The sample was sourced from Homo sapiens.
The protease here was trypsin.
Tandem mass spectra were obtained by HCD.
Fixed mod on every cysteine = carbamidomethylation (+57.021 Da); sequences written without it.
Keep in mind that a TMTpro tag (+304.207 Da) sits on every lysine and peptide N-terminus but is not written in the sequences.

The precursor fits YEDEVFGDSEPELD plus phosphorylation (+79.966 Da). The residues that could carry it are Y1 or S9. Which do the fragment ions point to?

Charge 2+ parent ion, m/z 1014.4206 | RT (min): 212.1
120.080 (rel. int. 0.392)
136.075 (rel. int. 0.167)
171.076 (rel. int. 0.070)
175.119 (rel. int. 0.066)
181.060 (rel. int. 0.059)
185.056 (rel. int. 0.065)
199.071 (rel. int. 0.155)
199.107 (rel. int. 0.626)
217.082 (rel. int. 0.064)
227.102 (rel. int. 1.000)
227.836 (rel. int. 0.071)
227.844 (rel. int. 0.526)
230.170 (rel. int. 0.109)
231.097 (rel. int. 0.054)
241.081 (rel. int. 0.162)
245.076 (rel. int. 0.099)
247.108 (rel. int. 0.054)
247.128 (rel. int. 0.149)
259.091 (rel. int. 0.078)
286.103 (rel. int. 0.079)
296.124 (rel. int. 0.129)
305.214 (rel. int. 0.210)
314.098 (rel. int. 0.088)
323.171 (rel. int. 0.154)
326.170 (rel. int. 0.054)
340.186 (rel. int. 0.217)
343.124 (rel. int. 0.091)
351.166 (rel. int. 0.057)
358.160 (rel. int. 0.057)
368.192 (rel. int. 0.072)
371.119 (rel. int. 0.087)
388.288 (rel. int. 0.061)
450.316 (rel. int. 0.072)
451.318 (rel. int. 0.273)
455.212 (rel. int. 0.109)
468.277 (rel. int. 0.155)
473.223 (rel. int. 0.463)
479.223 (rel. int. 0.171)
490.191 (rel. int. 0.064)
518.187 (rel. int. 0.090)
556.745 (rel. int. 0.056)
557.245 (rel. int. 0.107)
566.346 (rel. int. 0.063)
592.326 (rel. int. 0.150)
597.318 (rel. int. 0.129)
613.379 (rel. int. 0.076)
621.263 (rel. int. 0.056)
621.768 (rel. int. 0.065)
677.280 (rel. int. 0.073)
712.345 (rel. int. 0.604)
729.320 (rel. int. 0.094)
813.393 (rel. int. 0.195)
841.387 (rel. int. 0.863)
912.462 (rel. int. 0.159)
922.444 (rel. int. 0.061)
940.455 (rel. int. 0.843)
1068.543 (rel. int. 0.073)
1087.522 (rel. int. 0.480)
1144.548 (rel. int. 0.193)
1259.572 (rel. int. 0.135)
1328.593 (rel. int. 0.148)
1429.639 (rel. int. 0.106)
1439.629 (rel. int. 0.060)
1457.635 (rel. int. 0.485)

Site: S9. Peptide: YEDEVFGDS(ph)EPELD. S9, not Y1, is consistent with b3 at 712.345, b4 at 841.387 and b5 at 940.455.

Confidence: confident
Fragment ions:
247.128	y2
473.223	y4
468.277	b1
597.318	b2
712.345	b3
841.387	b4
940.455	b5
1087.522	b6
1144.548	b7
1259.572	b8
358.160	y3-H2O
455.212	y4-H2O
922.444	b5-H2O
1328.593	b9-H3PO4
1457.635	b10-H3PO4
813.393	a4
912.462	a5
199.107	internal-EP-CO
217.082	internal-ED-CO
227.102	internal-EP
245.076	internal-ED
340.186	internal-PEL
120.080	imm F
136.075	imm Y
305.214	cleaved tag